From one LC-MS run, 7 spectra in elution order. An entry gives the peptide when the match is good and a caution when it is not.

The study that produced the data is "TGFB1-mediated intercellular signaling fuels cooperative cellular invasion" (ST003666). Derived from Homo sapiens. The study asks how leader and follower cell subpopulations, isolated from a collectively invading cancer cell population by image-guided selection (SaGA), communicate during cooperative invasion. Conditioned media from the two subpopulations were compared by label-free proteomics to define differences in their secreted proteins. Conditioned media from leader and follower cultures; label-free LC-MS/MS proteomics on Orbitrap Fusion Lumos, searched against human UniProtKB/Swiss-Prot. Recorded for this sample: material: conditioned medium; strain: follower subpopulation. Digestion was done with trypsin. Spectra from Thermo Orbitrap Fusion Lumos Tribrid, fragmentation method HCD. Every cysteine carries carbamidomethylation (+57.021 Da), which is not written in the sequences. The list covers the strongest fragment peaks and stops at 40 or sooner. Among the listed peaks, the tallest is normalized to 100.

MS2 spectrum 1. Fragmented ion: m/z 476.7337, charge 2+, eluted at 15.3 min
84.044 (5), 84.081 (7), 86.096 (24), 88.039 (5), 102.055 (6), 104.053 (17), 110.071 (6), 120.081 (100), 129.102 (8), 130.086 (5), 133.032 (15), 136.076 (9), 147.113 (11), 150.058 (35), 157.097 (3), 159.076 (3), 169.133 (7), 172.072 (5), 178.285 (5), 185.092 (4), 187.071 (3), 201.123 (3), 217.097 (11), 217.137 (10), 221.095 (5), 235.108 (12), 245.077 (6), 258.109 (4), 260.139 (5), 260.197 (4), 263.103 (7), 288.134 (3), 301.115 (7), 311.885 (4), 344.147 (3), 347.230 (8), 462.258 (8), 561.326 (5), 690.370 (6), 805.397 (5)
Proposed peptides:
* FDEVDSLK (99%)
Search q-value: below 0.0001
Peak identities:
imm(F) 120.081
imm(L/I) 86.096
a2 235.108
y1 147.113
y3 347.230
y4 462.258
y1-H2O 129.102
b2 263.103
imm(K-NH3) 84.081
y6 690.370
internal DE 245.077
imm(E) 102.055
imm(E-H2O) 84.044
y1-NH3 130.086
imm(D) 88.039
y5 561.326
y7 805.397
y2 260.197
internal SL 201.123
internal DEV 344.147

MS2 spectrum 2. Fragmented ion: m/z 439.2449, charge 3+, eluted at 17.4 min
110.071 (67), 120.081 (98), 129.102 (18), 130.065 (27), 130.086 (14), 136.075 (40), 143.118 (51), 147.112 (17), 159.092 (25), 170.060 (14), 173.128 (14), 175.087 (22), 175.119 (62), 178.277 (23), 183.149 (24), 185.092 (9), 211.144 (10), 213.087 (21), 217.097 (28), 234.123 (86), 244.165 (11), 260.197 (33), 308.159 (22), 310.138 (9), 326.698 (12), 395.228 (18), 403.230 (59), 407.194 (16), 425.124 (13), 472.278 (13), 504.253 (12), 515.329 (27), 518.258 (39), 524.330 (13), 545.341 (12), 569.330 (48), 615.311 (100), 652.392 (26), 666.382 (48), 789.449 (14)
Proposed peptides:
* GLDAGLHQLHVR (70%)
Peak identities:
imm(H) 110.071
y1 175.119
a2 143.118
y5 652.392
y6^2 395.228
y6 789.449
y4 524.330
y5^2 326.698

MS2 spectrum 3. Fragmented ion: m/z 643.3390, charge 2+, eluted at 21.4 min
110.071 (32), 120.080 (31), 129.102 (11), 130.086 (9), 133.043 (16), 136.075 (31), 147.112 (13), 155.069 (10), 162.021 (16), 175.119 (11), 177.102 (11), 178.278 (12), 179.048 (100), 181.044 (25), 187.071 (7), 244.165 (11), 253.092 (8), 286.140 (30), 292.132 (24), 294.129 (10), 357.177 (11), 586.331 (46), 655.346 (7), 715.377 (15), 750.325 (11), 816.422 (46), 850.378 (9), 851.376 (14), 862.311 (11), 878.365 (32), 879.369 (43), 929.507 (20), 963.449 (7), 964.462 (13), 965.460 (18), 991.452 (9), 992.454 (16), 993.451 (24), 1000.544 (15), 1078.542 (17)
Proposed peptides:
* ADVALTEPNSLR (99%)
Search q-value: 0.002
Peak identities:
y5 586.331
y7 816.422
b3 286.140
y8 929.507
y9 1000.544
y6 715.377
b4 357.177
y1 175.119
b2 187.071

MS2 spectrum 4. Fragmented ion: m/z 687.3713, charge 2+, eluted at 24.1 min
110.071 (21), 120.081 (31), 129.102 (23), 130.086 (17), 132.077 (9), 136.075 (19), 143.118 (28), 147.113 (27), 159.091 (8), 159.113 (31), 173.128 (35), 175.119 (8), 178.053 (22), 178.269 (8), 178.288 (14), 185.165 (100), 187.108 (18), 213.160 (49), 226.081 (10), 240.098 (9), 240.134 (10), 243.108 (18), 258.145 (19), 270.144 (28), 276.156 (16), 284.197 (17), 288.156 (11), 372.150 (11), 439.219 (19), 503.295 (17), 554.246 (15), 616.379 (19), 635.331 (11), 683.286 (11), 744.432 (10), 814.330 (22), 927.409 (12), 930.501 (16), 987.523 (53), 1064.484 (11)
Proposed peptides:
* SVTVGGEQISAIGR (99%)
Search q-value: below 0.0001
Peak identities:
y10 987.523
a2 159.113
b3-H2O 270.144
internal TVG 258.145
y6 616.379
b2 187.108
y5 503.295
y9 930.501
b3 288.156
internal GGEQ 372.150
internal TVG-H2O 240.134
y7 744.432
y1 175.119

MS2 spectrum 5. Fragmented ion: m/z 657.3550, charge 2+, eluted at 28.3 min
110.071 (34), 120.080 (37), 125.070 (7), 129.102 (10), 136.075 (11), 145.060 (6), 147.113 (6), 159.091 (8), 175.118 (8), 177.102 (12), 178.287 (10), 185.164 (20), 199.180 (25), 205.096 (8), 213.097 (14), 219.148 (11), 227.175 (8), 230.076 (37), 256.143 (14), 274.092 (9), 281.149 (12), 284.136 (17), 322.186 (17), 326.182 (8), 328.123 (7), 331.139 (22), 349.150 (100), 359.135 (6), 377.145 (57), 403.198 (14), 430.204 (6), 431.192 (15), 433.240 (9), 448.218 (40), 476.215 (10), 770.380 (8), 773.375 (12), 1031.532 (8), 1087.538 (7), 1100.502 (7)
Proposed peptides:
* ILGSGISSSSVLHG (80%)
Peak identities:
imm(H) 110.071
a2 199.180
y2 213.097
y8 773.375
y3 326.182
b2 227.175
y12 1087.538

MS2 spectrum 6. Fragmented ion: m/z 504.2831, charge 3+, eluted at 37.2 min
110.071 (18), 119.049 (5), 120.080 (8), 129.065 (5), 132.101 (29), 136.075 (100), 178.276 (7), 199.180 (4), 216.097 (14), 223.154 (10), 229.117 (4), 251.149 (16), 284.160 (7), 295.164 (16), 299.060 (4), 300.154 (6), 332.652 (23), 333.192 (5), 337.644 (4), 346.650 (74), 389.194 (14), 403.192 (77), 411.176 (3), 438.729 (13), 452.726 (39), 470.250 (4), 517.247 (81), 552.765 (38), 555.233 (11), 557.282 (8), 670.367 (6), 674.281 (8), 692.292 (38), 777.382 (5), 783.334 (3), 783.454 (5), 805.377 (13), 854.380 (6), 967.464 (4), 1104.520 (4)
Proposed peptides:
* TNILSAQLISHWK (90%)
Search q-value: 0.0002
Peak identities:
imm(H) 110.071
b2 216.097
y4 557.282
y5 670.367
y2 333.192
y6 783.454
y3 470.250

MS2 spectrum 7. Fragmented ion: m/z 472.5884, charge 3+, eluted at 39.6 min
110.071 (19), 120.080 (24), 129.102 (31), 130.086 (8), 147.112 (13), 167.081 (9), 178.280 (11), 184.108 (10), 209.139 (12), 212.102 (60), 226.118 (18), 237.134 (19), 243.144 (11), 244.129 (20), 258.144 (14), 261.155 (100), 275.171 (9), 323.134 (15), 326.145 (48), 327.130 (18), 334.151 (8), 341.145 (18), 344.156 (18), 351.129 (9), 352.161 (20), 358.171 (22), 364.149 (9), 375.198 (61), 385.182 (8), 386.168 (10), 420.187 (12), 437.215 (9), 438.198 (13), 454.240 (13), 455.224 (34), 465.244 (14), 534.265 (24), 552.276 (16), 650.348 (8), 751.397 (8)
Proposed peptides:
* HVDISLTDFIQK (99%)
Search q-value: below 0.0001
Peak identities:
y1-H2O 129.102
b5-H2O 534.265
imm(F) 120.080
b3 352.161
b2 237.134
imm(H) 110.071
b5 552.276
b4 465.244
y2-NH3 258.144
y1 147.112
a2 209.139
y2 275.171
internal TDF 364.149
y6 751.397
b3-H2O 334.151
y5 650.348
y1-NH3 130.086